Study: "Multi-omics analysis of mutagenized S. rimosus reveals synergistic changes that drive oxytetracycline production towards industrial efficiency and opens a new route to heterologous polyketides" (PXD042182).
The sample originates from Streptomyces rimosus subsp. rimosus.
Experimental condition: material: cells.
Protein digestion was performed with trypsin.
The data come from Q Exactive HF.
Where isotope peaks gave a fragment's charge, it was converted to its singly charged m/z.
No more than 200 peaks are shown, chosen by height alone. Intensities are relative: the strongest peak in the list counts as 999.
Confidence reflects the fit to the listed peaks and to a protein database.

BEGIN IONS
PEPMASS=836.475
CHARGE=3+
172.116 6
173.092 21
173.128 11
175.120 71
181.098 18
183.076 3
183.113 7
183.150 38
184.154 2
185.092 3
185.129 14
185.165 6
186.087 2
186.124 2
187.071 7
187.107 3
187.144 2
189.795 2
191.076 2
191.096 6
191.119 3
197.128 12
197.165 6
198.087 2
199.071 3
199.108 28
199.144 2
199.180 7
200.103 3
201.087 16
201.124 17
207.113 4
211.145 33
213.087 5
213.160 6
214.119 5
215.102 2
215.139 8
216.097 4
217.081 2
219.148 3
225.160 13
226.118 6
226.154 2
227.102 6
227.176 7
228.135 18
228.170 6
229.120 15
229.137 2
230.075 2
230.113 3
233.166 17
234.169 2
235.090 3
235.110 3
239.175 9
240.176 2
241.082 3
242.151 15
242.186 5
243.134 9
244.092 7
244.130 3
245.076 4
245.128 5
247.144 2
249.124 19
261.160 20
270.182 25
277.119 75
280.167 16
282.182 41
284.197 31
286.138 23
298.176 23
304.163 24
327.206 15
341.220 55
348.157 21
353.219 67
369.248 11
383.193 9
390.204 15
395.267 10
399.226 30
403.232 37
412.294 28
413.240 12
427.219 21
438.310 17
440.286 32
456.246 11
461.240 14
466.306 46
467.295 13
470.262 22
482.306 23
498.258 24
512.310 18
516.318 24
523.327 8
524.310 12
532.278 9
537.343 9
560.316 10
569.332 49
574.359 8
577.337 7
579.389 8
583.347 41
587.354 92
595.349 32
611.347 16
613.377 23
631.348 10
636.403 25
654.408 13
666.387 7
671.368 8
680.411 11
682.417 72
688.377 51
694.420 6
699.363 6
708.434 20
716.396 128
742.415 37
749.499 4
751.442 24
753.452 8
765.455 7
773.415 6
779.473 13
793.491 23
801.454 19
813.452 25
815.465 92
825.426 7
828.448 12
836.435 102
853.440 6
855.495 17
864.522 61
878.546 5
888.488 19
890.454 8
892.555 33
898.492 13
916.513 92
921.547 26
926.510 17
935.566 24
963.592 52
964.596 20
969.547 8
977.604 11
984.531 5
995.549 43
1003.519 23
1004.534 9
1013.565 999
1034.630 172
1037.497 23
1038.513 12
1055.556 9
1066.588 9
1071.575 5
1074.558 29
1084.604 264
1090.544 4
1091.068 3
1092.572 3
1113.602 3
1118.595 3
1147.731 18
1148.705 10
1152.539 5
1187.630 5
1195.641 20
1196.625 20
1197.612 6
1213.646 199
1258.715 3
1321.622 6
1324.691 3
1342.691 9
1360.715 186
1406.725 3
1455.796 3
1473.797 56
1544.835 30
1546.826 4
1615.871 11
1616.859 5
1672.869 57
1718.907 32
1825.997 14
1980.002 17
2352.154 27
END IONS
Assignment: AVLGVELPIAALFEAPTVEALVER
Confidence: confident, 99%
Modifications: none
Molecular formula: C116H191N27O34
Calculated monoisotopic mass: 2506.4047 Da
Share of listed intensity explained: 72%
Bond coverage: 21 of 23
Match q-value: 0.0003
Protein's organism: Streptomyces rimosus
Order not shown by the fragments: A1-L3
Peak assignments:
mz,ion
173.092,internal-EA-CO
173.128,internal-TV-CO
175.120,y1
181.098,internal-PT-H2O
183.076,internal-EA-H2O
183.113,internal-TV-H2O
183.150,internal-LP-CO
184.154,internal-LP-CO+i
185.129,internal-IA
185.165,internal-VL-CO
199.108,internal-PT
201.087,internal-EA
201.124,internal-TV
211.145,internal-LP
213.160,internal-VL
215.139,internal-EL-CO
229.120,internal-VE
233.166,internal-LF-CO
234.169,internal-LF-CO+i
243.134,internal-EL
249.124,internal-FE-CO
261.160,internal-LF
270.182,internal-VLG
277.119,internal-FE
280.167,internal-PTV-H2O
282.182,internal-PIA
284.197,b3
298.176,internal-PTV
304.163,y2
341.220,b4
348.157,internal-FEA
353.219,internal-PIAA
369.248,internal-VLGV
390.204,internal-LFE
395.267,internal-LPIA
399.226,internal-LGVE
403.232,y3
412.294,a5
413.240,internal-VEAL
427.219,internal-PTVE
440.286,b5
461.240,internal-ALFE
466.306,internal-PIAAL
498.258,internal-PTVEA
516.318,y4
569.332,b6
587.354,y5
611.347,internal-PTVEAL
613.377,internal-PIAALF
682.417,b7
699.363,y6-NH3
716.396,y6
779.473,b8
815.465,y7
892.555,b9
916.513,y8
963.592,b10
964.596,b10+i
995.549,y9-H2O
1013.565,y9
1034.630,b11
1066.588,y10-H2O
1084.604,y10
1195.641,y11-H2O
1196.625,y11-NH3
1213.646,y11
1360.715,y12
1455.796,y13-H2O
1473.797,y13
1544.835,y14
1615.871,y15
1825.997,y17